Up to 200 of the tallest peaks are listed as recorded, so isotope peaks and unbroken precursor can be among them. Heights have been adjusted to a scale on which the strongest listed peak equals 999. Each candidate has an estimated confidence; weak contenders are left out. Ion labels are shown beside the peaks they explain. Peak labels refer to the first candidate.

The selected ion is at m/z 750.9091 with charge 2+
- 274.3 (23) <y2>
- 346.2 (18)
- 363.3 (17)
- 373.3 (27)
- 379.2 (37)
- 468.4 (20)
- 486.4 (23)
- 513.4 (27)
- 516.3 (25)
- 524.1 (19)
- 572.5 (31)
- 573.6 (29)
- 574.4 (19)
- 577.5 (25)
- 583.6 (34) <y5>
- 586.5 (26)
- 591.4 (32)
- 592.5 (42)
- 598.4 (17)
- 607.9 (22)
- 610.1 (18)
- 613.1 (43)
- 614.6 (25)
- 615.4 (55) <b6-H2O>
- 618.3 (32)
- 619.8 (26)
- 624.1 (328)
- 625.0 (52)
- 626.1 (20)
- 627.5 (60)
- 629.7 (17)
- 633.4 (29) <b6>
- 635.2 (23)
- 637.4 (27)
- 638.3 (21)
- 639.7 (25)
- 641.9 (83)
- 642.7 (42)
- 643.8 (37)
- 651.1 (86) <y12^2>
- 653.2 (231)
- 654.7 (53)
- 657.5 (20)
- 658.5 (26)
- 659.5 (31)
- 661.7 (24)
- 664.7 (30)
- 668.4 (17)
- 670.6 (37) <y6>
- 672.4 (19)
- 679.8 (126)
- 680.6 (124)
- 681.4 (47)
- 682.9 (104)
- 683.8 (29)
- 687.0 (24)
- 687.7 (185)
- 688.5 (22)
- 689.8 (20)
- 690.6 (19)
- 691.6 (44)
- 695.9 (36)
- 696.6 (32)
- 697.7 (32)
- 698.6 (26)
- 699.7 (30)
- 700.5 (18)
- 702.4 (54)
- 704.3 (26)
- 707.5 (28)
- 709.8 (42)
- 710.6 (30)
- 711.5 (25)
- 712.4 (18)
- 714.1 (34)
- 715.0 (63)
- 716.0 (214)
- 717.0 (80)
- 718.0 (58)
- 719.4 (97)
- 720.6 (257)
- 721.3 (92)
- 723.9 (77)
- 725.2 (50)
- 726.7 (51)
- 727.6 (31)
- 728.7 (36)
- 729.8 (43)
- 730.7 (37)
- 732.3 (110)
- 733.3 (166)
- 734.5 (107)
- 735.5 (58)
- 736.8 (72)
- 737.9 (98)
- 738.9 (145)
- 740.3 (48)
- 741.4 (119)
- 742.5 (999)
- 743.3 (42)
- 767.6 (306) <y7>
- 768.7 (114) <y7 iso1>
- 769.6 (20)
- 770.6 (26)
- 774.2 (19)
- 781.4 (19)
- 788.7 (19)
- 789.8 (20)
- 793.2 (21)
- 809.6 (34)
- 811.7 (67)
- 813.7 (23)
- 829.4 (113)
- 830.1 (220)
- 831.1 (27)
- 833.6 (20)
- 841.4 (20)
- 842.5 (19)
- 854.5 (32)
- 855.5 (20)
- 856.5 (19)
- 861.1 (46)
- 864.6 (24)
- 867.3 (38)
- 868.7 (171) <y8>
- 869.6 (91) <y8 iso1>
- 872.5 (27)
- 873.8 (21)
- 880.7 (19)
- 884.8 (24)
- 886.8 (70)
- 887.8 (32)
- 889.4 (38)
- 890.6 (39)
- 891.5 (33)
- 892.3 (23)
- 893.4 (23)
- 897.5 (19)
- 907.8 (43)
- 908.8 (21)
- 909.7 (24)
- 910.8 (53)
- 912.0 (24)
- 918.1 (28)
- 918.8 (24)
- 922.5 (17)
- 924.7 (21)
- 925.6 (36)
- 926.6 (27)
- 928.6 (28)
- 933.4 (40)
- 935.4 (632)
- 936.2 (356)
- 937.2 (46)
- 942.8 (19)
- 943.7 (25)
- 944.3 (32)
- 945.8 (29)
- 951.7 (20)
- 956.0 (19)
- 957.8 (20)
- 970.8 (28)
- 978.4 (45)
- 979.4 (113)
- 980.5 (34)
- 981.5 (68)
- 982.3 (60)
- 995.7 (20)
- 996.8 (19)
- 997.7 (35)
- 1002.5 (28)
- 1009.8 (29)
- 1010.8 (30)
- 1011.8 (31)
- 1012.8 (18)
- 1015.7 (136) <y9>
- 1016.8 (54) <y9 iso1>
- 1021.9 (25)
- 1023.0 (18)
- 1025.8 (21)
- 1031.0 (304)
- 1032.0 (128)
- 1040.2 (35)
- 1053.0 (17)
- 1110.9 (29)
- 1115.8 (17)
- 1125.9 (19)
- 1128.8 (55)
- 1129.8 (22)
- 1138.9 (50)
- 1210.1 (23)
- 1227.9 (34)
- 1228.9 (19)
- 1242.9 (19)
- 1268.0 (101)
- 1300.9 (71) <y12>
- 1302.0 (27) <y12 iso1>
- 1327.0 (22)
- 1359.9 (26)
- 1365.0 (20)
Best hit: TVGDLM[Oxidation]TPSPLVVR
Conf.: confident
Mods: oxidation on M6 | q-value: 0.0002 | Protein: CBS domain-containing protein (SELMODRAFT_134636, D8QZL4) | Position in protein: 96-109 | Neutral mass: 1499.804 Da | Order not fixed by the main ion series: T1-V2, G3-L5, P10-V12, V13-R14

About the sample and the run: The sample material stems from Selaginella moellendorffii. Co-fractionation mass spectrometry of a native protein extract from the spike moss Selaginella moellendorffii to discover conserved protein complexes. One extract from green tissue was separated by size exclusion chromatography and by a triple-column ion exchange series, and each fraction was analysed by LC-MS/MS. Digestion enzyme: trypsin. Mass spectrometer used: Orbitrap Fusion Lumos. Fragment m/z values are accurate only to about 0.5.